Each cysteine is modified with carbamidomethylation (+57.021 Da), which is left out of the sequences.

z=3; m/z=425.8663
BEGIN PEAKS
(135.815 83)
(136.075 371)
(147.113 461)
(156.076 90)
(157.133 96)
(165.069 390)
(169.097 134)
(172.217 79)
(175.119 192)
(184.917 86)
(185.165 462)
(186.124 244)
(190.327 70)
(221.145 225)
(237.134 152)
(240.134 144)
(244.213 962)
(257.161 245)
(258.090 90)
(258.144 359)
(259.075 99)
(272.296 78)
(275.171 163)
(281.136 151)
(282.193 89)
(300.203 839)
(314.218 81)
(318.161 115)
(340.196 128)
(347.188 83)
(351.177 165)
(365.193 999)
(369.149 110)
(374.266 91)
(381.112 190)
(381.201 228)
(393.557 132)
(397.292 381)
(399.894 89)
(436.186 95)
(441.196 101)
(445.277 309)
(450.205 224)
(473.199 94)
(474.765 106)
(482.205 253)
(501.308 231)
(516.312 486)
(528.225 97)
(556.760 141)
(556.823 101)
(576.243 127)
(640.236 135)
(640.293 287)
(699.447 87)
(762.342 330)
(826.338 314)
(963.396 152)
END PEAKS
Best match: VNVHSVGM(ox)CEK
Confidence: 0.99
PTMs: oxidation on M8; Precursor mass error: +1.8 ppm; Matched intensity: 22%; Bonds covered: 6 of 10; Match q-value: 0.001; Measured neutral mass: 1274.577 Da; Order not fixed by the main ion series: V1-V3, S5-V6, C9-E10
Peak assignments: 147.113 -> y1; 258.144 -> y2-H2O; 762.342 -> y7-CH4SO; 826.338 -> y7; 482.205 -> y8^2; 186.124 -> a2; 450.205 -> y8-CH4SO^2; 963.396 -> y8; 640.236 -> y5; 576.243 -> y5-CH4SO; 436.186 -> y3; 473.199 -> y8-H2O^2; 347.188 -> b7^2

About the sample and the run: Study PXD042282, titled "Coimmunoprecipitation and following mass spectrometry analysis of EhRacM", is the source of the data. The sample analysed here came from Entamoeba histolytica HM-1:IMSS. Recorded for this sample: strain: HM-1:IMSS; material: trophozoites; genotype: HA-EhRacM overexpression; treatment: DSP crosslinking; medium: BIS medium; extract: anti-HA co-immunoprecipitation eluate. Proteolysis: trypsin. Recorded on Orbitrap Fusion Lumos.